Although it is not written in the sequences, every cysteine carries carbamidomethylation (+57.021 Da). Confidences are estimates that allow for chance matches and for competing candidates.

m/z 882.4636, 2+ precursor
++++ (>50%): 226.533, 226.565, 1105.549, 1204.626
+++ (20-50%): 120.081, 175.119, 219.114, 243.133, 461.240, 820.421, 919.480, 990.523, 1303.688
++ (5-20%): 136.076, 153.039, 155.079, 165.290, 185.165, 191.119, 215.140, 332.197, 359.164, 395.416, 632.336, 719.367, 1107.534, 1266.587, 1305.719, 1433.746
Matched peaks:
175.119 → y1 +R
632.336 → y6
719.367 → y7 +S
820.421 → y8 +T
919.480 → y9 +V
990.523 → y10 +A
1105.549 → y11 +D
1204.626 → y12 +V
1303.688 → y13 +V
219.114 → b2 +FA
332.197 → b3 +L
461.240 → b4 +E
191.119 → a2
215.140 → internal TI
243.133 → internal LE
120.081 → F immonium
Proposed sequence: FALEVVDAVTSTIGADR
Probability: 0.99
Runners-up: none
Mods: none | Calculated mass: 1762.9101 Da | Mass error: +1.4 ppm | Bonds covered: 11 of 16 | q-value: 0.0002 | From protein: NADH flavin oxidoreductase/NADH oxidase (FOMPIDRAFT_147664, S8FIH8) | Neutral mass: 1762.913 Da | Stretches of unproven order: F1-A2, T12-D16

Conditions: The sample under study is from Fomitopsis pinicola. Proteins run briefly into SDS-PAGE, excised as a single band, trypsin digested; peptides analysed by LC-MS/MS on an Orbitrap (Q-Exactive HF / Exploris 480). Digested with trypsin. Spectra were acquired on Orbitrap Exploris 480.